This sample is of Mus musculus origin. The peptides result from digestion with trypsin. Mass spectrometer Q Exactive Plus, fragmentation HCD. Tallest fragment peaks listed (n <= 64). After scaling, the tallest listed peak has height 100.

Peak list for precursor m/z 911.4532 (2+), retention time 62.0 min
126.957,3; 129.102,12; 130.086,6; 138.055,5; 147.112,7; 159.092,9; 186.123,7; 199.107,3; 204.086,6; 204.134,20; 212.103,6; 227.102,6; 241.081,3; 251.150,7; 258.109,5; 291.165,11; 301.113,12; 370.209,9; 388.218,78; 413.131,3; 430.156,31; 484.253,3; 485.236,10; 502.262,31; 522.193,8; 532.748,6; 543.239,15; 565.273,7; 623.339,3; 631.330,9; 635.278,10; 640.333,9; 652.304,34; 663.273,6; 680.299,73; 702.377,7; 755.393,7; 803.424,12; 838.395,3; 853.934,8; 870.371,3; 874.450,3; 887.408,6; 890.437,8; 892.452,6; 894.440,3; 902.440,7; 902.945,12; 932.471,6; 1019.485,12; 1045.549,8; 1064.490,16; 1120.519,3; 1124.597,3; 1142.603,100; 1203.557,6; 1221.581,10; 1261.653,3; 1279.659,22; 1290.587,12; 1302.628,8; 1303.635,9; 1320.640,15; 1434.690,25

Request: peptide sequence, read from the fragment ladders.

The precursor has m/z 911.4532 and charge 2+, which gives a neutral mass of 1820.892 Da.

y ladder, starting at 19.018 for water plus a proton, read from the C-terminus:
y1 147.112: +128.094 = K
y2 204.134: +57.022 = G
y3 291.165: +87.031 = S
y4 388.218: +97.053 = P
y5 502.262: +114.044 = N
y7 702.377: +200.115 = a gap, perhaps L/I + S, or T + V
y8 803.424: +101.047 = T
y9 932.471: +129.047 = E
y10 1045.549: +113.078 = L/I
y11 1142.603: +97.054 = P
y12 1279.659: +137.056 = H
From: last y ion; to: whole peptide (MH+); difference: 542.24 = residues not identified by this step

We read the b series from the N-terminus, starting from a proton (1.007):
b? 301.113: +300.106 = a gap, perhaps H + Y, or N + W
b? 430.156: +129.043 = E
b? 543.239: +113.083 = L/I
b? 680.299: +137.060 = H
b? 890.437: +210.138 = a gap, perhaps L/I + P
b? 1019.485: +129.048 = E
b? 1120.519: +101.034 = T
b? 1221.581: +101.062 = T
b? 1320.640: +99.059 = V
b? 1434.690: +114.050 = N

Reading, N- to C-terminus: [300.106 Da]ELHPLETTVNPSGK (unresolved stretches are given as masses). L = Leu or Ile.

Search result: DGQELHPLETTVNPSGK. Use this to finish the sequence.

300.106: DGQ, 300.107 by calculation
Total: 1820.890 Da calculated, 1820.892 Da from the precursor.

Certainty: 0.99
Marked peaks: [(1142.603, "y11"), (388.218, "y4"), (680.299, "b6"), (652.304, "b12-NH3^2"), (430.156, "b4"), (502.262, "y5"), (1434.690, "b13"), (1279.659, "y12"), (204.134, "y2"), (543.239, "b5"), (1320.640, "b12"), (902.945, "precursor-NH3^2"), (129.102, "y1-H2O"), (301.113, "b3"), (803.424, "y8"), (1019.485, "b9"), (291.165, "y3"), (485.236, "y5-NH3"), (1221.581, "b11"), (631.330, "y12-H2O^2"), (640.333, "y12^2"), (370.209, "y4-H2O"), (1303.635, "b12-H2O M+1"), (853.934, "y16^2"), (1302.628, "b12-H2O"), (1045.549, "y10"), (890.437, "b8"), (702.377, "y7"), (147.112, "y1"), (251.150, "int LH"), (902.440, "precursor-H2O^2"), (186.123, "y2-H2O"), (932.471, "y9"), (130.086, "y1-NH3"), (663.273, "b6-NH3"), (1203.557, "b11-H2O"), (212.103, "int NP"), (258.109, "int QE"), (1261.653, "y12-H2O"), (484.253, "y5-H2O"), (1120.519, "b10"), (413.131, "b4-NH3"), (1124.597, "y11-H2O"), (838.395, "b16^2")]